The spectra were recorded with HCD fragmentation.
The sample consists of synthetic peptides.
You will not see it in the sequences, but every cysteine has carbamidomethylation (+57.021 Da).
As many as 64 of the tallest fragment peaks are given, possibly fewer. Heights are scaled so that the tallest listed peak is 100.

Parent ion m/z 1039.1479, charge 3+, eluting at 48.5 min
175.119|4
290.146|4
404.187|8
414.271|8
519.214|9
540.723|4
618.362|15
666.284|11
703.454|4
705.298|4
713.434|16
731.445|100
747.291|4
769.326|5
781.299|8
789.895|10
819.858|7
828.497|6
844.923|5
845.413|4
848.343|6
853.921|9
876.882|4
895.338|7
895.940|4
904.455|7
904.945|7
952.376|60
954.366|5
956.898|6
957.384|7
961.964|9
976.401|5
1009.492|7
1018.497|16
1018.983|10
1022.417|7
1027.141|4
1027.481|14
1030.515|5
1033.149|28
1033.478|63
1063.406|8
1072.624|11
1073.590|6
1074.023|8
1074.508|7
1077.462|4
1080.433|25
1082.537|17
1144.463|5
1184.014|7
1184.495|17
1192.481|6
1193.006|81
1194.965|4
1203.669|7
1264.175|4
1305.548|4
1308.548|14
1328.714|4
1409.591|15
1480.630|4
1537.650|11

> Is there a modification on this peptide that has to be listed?
Nope.

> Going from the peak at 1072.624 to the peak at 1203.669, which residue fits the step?
Spacing 131.045 -> methionine (M), residue mass 131.040.

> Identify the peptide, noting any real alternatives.
LGFKATLPPFMCNTGATDLQGNDFDNDR (high)

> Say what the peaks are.
175.119 is y1, 290.146 is y2, 404.187 is y3, 414.271 is int(KATL), 519.214 is y4, 540.723 is y9^2+, 618.362 is b6, 666.284 is y5, 703.454 is a7, 705.298 is y12^2+, 713.434 is b7-18, 731.445 is b7, 747.291 is int(PPFMCN), 769.326 is y14^2+, 781.299 is y6, 789.895 is b14^2+, 819.858 is y15^2+, 828.497 is b8, 844.923 is b16-18^2+, 845.413 is b16-17^2+, 853.921 is b16^2+, 876.882 is y16^2+, 895.338 is y7, 895.940 is b17-17^2+, 904.455 is b17^2+, 952.376 is y8, 956.898 is y17^2+, 961.964 is b18^2+, 1009.492 is b19-18^2+, 1018.497 is b19^2+, 1022.417 is y18^2+, 1033.149 is precursor-18^3+, 1033.478 is precursor-17^3+, 1063.406 is y9-17, 1072.624 is b10, 1074.023 is b20-17^2+, 1080.433 is y9, 1082.537 is b20^2+, 1144.463 is y20^2+, 1184.014 is y21-18^2+, 1184.495 is y21-17^2+, 1193.006 is y21^2+, 1203.669 is b11, 1308.548 is y11, 1409.591 is y12, 1480.630 is y13, 1537.650 is y14